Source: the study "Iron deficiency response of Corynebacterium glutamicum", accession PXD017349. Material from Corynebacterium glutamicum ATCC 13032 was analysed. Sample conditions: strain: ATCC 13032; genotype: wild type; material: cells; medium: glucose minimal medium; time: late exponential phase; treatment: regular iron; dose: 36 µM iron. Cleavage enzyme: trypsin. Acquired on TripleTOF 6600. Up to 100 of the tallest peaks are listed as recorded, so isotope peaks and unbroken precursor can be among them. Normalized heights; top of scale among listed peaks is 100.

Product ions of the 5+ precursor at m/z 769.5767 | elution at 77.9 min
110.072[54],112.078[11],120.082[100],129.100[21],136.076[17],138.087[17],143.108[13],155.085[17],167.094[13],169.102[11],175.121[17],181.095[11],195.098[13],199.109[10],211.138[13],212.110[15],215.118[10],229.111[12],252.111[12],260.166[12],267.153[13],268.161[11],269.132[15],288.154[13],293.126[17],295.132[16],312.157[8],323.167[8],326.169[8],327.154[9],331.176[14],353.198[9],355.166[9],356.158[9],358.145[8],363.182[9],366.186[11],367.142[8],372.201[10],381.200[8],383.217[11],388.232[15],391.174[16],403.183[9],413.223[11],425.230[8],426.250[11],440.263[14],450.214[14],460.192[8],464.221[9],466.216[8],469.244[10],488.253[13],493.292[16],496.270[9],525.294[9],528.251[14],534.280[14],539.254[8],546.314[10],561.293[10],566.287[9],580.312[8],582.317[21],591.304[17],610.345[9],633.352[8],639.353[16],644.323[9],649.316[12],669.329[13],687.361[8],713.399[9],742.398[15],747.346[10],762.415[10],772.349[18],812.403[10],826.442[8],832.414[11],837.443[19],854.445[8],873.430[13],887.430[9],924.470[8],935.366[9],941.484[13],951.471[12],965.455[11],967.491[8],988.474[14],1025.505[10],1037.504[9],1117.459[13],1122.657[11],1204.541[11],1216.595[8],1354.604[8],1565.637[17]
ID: FFSAGGHKLPDHVEDEIERVMDSLPAEGPTGHGVGR (60%)
Neutral mass: 3842.847 Da
Fragment assignments: {"175.12": "y1 +R", "388.23": "y4 +GVG", "525.29": "y5 +H", "582.32": "y6 +G", "837.44": "y9 +GPT", "832.41": "b8", "215.12": "y2-NH3", "762.42": "y8-H2O", "267.15": "a2", "252.11": "internal-GGH", "355.17": "internal-PAEG", "450.21": "internal-PTGHG", "110.07": "imm. H", "120.08": "imm. F"}